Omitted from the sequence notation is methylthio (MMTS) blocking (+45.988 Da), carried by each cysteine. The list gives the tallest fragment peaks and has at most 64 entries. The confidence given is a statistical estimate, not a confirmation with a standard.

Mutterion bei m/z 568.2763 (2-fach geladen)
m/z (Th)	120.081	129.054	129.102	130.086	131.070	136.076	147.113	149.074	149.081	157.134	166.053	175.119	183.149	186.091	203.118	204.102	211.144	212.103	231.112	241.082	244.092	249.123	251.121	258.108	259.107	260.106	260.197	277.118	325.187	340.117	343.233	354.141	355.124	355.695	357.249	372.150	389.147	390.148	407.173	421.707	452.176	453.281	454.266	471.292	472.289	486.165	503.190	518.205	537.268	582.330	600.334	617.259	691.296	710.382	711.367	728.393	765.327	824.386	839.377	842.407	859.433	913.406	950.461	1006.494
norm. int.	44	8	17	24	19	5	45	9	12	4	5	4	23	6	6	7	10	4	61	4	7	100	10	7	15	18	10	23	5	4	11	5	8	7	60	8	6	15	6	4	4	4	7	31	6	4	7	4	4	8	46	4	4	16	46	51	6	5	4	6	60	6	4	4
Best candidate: EFMQENPIK
Match probability: 0.99
Also possible: n/a
Modified residues: none
Monoisotopic mass: 1134.5379 Da
Precursor mass error: +0.1 ppm
Intensity explained: 76%
Cleavages seen: 8 of 8
From protein: RNA helicase (AXG93_1467s1250, A0A176WLM4)
Residues: 342-350
Organism: Marchantia polymorpha
Annotation:
147.113 y1
260.197 y2
357.249 y3
471.292 y4
600.334 y5
728.393 y6
859.433 y7
1006.494 y8
277.118 b2
129.102 y1-H2O
130.086 y1-NH3
453.281 y4-H2O
454.266 y4-NH3
710.382 y6-H2O
711.367 y6-NH3
355.695 y6-H2O++
842.407 y7-NH3
421.707 y7-NH3++
259.107 b2-H2O
390.148 b3-H2O
518.205 b4-H2O
249.123 a2
183.149 int PI-CO
211.144 int PI
212.103 int NP
244.092 int EN
258.108 int QE
260.106 int MQ
325.187 int NPI
354.141 int QEN-H2O
372.150 int QEN
389.147 int MQE
407.173 int FMQ
503.190 int MQEN
120.081 imm. F

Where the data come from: The sample under study is from Marchantia polymorpha. Proteins were subjected to digestion with trypsin. Acquired on Orbitrap Exploris 480 with HCD.